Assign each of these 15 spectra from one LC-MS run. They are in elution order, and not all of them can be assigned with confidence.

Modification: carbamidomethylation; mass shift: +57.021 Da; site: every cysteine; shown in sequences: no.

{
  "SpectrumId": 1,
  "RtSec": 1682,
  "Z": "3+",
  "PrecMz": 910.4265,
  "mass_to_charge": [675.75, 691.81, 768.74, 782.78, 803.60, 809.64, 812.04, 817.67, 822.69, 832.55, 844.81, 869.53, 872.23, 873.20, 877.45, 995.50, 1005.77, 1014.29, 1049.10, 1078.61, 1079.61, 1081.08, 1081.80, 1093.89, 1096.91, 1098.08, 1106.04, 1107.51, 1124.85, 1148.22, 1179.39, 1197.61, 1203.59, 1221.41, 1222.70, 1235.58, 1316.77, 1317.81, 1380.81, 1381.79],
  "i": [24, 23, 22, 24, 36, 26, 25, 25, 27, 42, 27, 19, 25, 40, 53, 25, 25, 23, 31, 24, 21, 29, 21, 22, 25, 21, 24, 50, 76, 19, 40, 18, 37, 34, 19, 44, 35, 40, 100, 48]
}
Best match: LSGSHSSGSSGYGGKPSTQASSSDM(+15.99)IIK
P(correct): 0.90
Calculated monoisotopic mass: 2728.2610 Da; Neutral mass: 2728.258 Da
Explained peaks: b(15)^2 (675.75), y(7) or b(18)-17^2 (809.64), y(16)^2 (812.04), b(10)-18 (869.53), y(27)^3 or b(19)-18^2 (873.20), b(22)-18^2 (995.50), y(10)-17 (1078.61), y(22)^2 (1081.08), b(12) (1107.51), y(23)^2 (1124.85), b(25)^2 (1179.39), b(14) (1221.41), b(26)^2 (1235.58), y(13) (1380.81), y(13) M+1 (1381.79)

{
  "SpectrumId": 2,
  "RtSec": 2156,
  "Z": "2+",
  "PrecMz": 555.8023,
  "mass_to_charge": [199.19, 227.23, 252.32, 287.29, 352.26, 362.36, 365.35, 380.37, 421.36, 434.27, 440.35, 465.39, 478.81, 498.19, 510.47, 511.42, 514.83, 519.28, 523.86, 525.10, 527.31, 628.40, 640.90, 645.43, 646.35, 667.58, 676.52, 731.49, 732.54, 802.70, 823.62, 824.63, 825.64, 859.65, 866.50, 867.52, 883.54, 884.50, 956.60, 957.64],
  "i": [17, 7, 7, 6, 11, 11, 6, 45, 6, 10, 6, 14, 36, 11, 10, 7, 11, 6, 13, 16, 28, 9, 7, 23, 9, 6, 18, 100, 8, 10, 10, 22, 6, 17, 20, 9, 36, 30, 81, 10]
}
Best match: GPPGAPGLM(+15.99)GIK
P(correct): 0.80
Other candidates: GPPGAP(+15.99)GLMGIK - 0.10
Neutral mass: 1109.590 Da
Explained peaks (best match): b(3) (252.32), a(5) (352.26), b(5)-18 (362.36), b(5) (380.37), y(10)^2 (478.81), y(7) (731.49), y(7) M+1 (732.54), y(8) (802.70), y(9) (859.65), y(10) (956.60), y(10) M+1 (957.64)

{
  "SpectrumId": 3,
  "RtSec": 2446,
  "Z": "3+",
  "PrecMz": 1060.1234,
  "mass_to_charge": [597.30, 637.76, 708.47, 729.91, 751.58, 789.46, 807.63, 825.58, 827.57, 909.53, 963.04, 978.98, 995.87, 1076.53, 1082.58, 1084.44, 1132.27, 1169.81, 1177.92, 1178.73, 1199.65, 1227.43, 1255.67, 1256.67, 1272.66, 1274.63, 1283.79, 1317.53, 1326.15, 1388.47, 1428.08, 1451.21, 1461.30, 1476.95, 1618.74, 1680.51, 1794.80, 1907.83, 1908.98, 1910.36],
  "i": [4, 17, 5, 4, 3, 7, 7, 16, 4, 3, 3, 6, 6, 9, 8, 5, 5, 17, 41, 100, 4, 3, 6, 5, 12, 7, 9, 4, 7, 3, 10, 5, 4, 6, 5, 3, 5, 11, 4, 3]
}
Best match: EVPDSSPIPSVM(+15.99)GDYNSDPPCSSSNPANNK
P(correct): 0.60
Neutral mass: 3177.348 Da
Explained peaks: b(6)-18 (597.30), b(8)-18 (807.63), b(8) (825.58), y(20)-18^2 (1076.53), y(22)^2 (1177.92), y(12) (1272.66), y(25)^2 (1326.15), b(14) (1428.08)

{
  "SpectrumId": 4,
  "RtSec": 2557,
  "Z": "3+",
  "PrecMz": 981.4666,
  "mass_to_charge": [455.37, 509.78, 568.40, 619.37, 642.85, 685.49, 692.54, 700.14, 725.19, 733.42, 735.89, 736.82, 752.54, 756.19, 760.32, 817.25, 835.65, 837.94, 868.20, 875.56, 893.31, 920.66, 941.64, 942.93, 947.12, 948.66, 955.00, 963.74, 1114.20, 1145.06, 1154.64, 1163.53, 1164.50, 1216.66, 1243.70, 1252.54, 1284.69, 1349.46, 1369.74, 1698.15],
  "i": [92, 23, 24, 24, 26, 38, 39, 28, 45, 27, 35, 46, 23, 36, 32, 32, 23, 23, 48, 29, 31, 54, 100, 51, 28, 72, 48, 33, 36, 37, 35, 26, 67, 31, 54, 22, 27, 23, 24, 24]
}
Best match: GAAGSAGGAVGTGGVGSGGAGVAGGGGSGTGVAGTPEGR
P(correct): 0.60
Neutral mass: 2941.378 Da
Explained peaks: b(20)^2 (700.14), b(11) (756.19), b(33)^2 (1164.50), y(17)-18 (1369.74)

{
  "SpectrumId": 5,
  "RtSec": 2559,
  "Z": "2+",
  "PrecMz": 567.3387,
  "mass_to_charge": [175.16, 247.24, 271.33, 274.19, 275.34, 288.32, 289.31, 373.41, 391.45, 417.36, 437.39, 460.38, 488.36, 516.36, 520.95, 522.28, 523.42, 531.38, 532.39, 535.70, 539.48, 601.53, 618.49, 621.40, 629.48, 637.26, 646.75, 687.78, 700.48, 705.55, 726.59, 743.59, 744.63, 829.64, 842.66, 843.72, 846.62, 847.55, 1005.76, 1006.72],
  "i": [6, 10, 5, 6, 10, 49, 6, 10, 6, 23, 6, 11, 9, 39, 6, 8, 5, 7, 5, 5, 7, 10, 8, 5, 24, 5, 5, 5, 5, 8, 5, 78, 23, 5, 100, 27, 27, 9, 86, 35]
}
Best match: KYVNLVELR
P(correct): 0.99
Calculated monoisotopic mass: 1132.6604 Da; Neutral mass: 1132.663 Da
Explained peaks: y(1) (175.16), y(2)-17 (271.33), b(2)-18 (274.19), b(2)-17 (275.34), y(2) (288.32), b(3)-18 (373.41), b(3) (391.45), y(3) (417.36), b(4)-17 (488.36), y(4) (516.36), b(5)-17 (601.53), b(5) (618.49), y(5) (629.48), b(6)-17 (700.48), y(6)-17 (726.59), y(6) (743.59), y(6) M+1 (744.63), b(7)-17 (829.64), y(7) (842.66), y(7) M+1 (843.72), b(7) (846.62), b(7) M+1 (847.55), y(8) (1005.76), y(8) M+1 (1006.72)

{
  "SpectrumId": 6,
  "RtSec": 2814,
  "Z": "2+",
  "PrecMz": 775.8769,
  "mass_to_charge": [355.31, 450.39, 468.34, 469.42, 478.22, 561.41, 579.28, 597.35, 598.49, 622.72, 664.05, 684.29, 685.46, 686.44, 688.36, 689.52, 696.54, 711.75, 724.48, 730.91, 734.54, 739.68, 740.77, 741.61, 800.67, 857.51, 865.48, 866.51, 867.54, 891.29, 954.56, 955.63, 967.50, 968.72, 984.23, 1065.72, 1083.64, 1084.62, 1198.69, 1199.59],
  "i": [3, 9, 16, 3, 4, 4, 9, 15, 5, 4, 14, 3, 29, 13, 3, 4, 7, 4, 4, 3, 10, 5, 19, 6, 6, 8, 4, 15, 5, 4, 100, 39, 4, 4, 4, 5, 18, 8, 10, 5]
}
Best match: (-17.03)-QIKDEPGDSFYIR
P(correct): 0.99
Calculated monoisotopic mass: 1549.7413 Da; Neutral mass: 1549.739 Da
Explained peaks: b(4)-18 (450.39), b(4) (468.34), b(4) M+1 (469.42), b(5)-18 (579.28), b(5) (597.35), y(11)^2 (664.05), y(5) (685.46), y(5) M+1 (686.44), b(7)-17 (734.54), y(7) (857.51), b(8) (866.51), b(8) M+1 (867.54), y(8) (954.56), y(8) M+1 (955.63), y(9)-18 (1065.72), y(9) (1083.64), y(9) M+1 (1084.62), y(10) (1198.69), y(10) M+1 (1199.59)

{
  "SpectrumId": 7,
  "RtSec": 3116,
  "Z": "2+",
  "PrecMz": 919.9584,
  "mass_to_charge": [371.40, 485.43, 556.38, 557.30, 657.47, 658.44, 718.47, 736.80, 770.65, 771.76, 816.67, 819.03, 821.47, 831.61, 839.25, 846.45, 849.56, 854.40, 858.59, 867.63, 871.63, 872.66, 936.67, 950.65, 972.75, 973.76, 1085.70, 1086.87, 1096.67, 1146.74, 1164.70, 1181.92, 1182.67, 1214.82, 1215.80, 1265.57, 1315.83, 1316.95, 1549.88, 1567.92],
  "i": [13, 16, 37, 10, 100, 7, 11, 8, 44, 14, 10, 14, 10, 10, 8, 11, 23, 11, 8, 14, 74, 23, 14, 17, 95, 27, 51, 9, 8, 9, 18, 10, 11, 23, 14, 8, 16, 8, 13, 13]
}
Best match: YDSSATELTTLTANVPR
P(correct): 0.99
Calculated monoisotopic mass: 1837.9058 Da; Neutral mass: 1837.902 Da
Explained peaks: y(3) (371.40), y(4) (485.43), y(5) (556.38), y(5) M+1 (557.30), y(6) (657.47), y(7) (770.65), y(7) M+1 (771.76), b(8)-18 (849.56), b(8) (867.63), y(8) (871.63), y(8) M+1 (872.66), y(9) (972.75), y(9) M+1 (973.76), y(10) (1085.70), y(10) M+1 (1086.87), b(11)-18 (1164.70), b(11) (1182.67), y(11) (1214.82), y(11) M+1 (1215.80), y(12) (1315.83), y(12) M+1 (1316.95), b(15)-18 (1549.88), b(15) (1567.92)

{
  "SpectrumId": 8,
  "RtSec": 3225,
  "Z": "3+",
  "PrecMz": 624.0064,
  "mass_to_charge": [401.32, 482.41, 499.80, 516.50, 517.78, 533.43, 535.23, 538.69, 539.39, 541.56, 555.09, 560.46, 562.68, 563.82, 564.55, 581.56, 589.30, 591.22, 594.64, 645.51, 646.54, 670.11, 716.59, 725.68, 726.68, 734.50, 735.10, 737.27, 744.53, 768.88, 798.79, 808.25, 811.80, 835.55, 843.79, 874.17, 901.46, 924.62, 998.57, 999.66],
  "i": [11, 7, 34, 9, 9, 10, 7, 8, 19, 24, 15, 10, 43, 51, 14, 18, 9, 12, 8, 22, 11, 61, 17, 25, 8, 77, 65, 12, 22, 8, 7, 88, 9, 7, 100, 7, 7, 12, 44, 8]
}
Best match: ALAM(+15.99)ELVKPNAAEDLLR
P(correct): 0.99
Calculated monoisotopic mass: 1869.0030 Da; Neutral mass: 1868.997 Da
Explained peaks: y(3) (401.32), y(9)^2 (499.80), y(4) (516.50), y(14)^3 (539.39), y(10)-18^2 (555.09), y(10)^2 (563.82), y(5) or b(6) (645.51), y(12)^2 (670.11), y(6) (716.59), y(13)-18^2 (725.68), y(13)^2 (734.50), b(7) (744.53), y(14)^2 (808.25), y(15)^2 (843.79), y(8) (901.46), y(9) (998.57), y(9) M+1 (999.66)

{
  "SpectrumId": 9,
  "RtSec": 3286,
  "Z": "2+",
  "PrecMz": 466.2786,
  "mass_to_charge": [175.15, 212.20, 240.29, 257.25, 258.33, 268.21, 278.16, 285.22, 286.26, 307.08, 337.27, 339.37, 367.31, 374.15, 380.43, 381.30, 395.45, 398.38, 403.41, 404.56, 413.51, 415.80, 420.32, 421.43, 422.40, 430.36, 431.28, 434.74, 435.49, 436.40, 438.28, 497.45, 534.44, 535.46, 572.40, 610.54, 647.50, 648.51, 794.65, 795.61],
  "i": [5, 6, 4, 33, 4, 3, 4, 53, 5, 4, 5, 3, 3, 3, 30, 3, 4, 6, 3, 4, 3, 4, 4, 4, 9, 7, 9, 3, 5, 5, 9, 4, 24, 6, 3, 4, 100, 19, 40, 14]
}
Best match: HFLVLFR
P(correct): 0.98
Calculated monoisotopic mass: 930.5440 Da; Neutral mass: 930.543 Da
Explained peaks: y(1) (175.15), a(2) (257.25), b(2) (285.22), b(3)-18 (380.43), b(3) (398.38), y(3) (435.49), b(4) (497.45), y(4) (534.44), y(4) M+1 (535.46), b(5) (610.54), y(5) (647.50), y(5) M+1 (648.51), y(6) (794.65), y(6) M+1 (795.61)

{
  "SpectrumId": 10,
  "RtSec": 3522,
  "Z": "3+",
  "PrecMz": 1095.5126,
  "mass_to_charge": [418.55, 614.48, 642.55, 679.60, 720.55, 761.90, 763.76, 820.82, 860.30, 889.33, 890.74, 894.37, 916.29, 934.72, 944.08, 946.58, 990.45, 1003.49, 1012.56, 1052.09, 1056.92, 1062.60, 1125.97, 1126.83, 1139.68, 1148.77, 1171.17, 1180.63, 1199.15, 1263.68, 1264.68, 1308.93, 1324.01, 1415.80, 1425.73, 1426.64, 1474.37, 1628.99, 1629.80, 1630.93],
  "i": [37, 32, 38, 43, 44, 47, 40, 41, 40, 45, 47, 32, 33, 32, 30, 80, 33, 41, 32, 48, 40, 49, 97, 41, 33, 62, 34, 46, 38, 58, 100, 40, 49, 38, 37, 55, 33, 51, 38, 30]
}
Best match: GPTDHVEYLIETTTVTTYDSDGPESASSLAK
P(correct): 0.90
Calculated monoisotopic mass: 3283.5256 Da; Neutral mass: 3283.516 Da
Explained peaks: y(4) (418.55), y(9) (889.33), y(10) (946.58), b(9) (1012.56), y(12) (1148.77), y(13) (1263.68), y(14) (1426.64), y(16) (1628.99), y(16) M+1 (1629.80)

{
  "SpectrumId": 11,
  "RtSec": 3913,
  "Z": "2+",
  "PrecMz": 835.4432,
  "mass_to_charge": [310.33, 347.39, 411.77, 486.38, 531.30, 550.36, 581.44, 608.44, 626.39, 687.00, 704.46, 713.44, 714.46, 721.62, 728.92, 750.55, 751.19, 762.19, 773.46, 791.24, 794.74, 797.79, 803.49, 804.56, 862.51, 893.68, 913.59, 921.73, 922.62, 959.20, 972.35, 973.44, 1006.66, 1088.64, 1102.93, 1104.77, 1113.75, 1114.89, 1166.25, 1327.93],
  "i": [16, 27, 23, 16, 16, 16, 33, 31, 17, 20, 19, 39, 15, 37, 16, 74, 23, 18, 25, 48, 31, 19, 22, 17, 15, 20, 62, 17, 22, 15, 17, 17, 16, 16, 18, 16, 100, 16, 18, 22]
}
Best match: TIQTISLVTYLM(+15.99)DR
P(correct): 0.90
Calculated monoisotopic mass: 1668.8757 Da; Neutral mass: 1668.872 Da
Explained peaks: y(4) (550.36), b(6)-18 (626.39), y(5) (713.44), y(5) M+1 (714.46), y(7) (913.59), y(9) (1113.75), y(9) M+1 (1114.89), y(11) (1327.93)

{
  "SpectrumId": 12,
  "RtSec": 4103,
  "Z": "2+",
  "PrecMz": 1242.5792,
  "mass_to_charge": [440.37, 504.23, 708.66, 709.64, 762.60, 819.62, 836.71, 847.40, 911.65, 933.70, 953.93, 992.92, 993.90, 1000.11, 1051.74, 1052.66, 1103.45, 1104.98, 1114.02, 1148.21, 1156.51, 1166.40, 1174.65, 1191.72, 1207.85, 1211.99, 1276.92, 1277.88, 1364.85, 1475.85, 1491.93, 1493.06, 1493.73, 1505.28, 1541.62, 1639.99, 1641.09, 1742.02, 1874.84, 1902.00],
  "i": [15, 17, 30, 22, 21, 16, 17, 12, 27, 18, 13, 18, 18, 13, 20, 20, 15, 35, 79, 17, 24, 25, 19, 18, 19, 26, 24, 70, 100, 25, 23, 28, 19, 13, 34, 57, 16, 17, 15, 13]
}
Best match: DGSPNIDFFQSPETLQGFESIR
P(correct): 0.90
Calculated monoisotopic mass: 2483.1605 Da; Neutral mass: 2483.144 Da
Explained peaks: y(4) (504.23), y(6) (708.66), y(7)-17 (819.62), y(7) (836.71), b(11)-17 (1191.72), y(11) (1276.92), y(13) (1491.93)

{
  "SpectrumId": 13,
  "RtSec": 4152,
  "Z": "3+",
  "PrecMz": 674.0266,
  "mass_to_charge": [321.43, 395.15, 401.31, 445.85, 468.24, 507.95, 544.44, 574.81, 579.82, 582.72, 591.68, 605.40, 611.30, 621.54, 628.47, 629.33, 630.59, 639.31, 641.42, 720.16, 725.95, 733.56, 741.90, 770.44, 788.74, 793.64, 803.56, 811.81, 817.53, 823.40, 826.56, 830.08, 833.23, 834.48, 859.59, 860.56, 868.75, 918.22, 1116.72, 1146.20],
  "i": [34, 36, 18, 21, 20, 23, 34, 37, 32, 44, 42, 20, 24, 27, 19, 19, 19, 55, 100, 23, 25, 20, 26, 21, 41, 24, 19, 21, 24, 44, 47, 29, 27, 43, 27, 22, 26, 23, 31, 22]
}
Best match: GIILNAVEYCVFPGVVNR
P(correct): 0.90
Calculated monoisotopic mass: 2019.0612 Da; Neutral mass: 2019.058 Da
Explained peaks: y(6)^2 (321.43), y(7)^2 (395.15), y(5) (544.44), b(6) (582.72), y(6) (641.42), y(12)^2 (720.16), y(7) (788.74), b(8)-17 (793.64), y(14)-18^2 (803.56)

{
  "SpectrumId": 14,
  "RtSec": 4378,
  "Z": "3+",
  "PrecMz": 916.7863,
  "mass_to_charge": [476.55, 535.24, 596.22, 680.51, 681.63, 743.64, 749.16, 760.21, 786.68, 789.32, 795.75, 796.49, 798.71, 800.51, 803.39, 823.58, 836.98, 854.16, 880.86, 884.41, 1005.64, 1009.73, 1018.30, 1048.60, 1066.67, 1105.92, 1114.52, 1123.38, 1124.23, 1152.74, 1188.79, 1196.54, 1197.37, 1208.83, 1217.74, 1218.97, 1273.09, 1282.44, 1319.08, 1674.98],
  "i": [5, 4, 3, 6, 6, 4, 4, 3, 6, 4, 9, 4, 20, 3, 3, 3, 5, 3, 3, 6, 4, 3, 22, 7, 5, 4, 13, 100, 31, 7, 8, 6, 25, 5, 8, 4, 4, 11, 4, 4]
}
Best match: VSGLFPNPFDATGYLTCIDGHTLPR
P(correct): 0.90
Calculated monoisotopic mass: 2747.3377 Da; Neutral mass: 2747.337 Da
Explained peaks: y(6) (680.51), y(7) (795.75), y(20)-18^2 or y(20)-17^2 (1114.52), y(20)^2 (1123.38), y(10)-17 (1152.74), y(21)^2 (1196.54), y(15) (1674.98)

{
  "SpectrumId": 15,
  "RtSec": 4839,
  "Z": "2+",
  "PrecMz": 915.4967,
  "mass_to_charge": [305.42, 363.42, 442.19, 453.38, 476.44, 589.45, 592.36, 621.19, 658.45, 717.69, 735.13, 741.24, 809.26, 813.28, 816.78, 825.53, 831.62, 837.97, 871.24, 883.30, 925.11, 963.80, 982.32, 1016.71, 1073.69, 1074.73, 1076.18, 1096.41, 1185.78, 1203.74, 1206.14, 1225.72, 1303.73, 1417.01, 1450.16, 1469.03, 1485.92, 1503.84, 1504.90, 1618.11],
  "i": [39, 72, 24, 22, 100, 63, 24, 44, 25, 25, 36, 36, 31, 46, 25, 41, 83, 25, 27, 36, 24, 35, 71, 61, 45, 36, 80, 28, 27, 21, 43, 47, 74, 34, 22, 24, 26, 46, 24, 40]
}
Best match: NVLSLTEELNQLLSEK
P(correct): 0.99
Calculated monoisotopic mass: 1828.9782 Da; Neutral mass: 1828.979 Da
Explained peaks: y(3) (363.42), y(4) (476.44), y(5) (589.45), y(6) (717.69), y(14)^2 (809.26), y(7) (831.62), y(9) (1073.69), y(9) M+1 (1074.73), y(10)-17 (1185.78), y(11) (1303.73), y(12) (1417.01), y(13)-18 (1485.92), y(13) (1503.84), y(13) M+1 (1504.90)

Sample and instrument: Source species: Drosophila melanogaster. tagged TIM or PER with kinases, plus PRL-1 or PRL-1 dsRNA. Conditions of this sample: strain: S2; material: cells, immunoprecipitated gel band. Peptides were produced with trypsin as the protease. Peptides were fragmented with CID and the spectra were recorded on LTQ Orbitrap Elite. Expect fragment mass errors of up to 0.5 m/z.